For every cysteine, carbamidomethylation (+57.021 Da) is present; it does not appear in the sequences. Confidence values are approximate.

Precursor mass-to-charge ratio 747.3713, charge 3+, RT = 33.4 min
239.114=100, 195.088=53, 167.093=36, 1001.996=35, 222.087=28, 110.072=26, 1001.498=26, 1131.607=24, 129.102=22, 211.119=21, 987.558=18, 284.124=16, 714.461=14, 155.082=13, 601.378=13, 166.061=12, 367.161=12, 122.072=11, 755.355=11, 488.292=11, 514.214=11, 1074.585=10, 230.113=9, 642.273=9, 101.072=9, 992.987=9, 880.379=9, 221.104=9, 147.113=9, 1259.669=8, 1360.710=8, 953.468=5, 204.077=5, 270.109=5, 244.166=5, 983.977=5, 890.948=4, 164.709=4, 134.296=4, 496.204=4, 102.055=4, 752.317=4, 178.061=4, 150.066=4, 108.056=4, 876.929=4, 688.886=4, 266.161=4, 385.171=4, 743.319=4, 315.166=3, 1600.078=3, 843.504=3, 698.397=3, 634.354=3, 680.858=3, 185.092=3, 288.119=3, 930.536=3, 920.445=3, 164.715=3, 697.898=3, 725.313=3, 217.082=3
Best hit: THPGETEQTQGSGSELLRQGK
Probability: 0.99
Modified residues: none; Chemical formula: C91H150N30O36; Monoisotopic mass: 2239.0829 Da; Precursor error: +4.1 ppm; Protein match: Rho guanine nucleotide exchange factor 5 (Arhgef5, E9Q7D5); Measured neutral mass: 2239.092 Da
Peaks accounted for:
| m/z | ion |
|---|---|
| 147.113 | y1 |
| 488.292 | y4 |
| 601.378 | y5 |
| 714.461 | y6 |
| 843.504 | y7 |
| 930.536 | y8 |
| 987.558 | y9 |
| 1074.585 | y10 |
| 1131.607 | y11 |
| 1259.669 | y12 |
| 1360.710 | y13 |
| 680.858 | y13++ |
| 1001.498 | y19++ |
| 239.114 | b2 |
| 752.317 | b7 |
| 880.379 | b8 |
| 129.102 | y1-H2O |
| 315.166 | y3-NH3 |
| 992.987 | y19-NH3++ |
| 221.104 | b2-H2O |
| 211.119 | a2 |
| 155.082 | int(PG) |
| 217.082 | int(SE) |
| 230.113 | int(QT) |
| 270.109 | int(GET-H2O) |
| 284.124 | int(PGE) |
| 288.119 | int(GET) |
| 385.171 | int(PGET) |
| 514.214 | int(PGETE) |
| 642.273 | int(PGETEQ) |
| 101.072 | Imm-Q |
| 102.055 | Imm-E |
| 110.072 | Imm-H |
| 1001.996 | y19++ isotope |

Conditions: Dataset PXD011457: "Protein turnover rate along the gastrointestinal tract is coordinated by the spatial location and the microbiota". Species sampled: Mus musculus. Epithelial cells were lysed in boiling SDS buffer, digested with LysC by FASP and fractionated by SAX into pH fractions. Mucus samples were prepared by FASP with guanidinium chloride. Analysis was by nanoLC-MS/MS on a Q Exactive. Ions fragmented via HCD.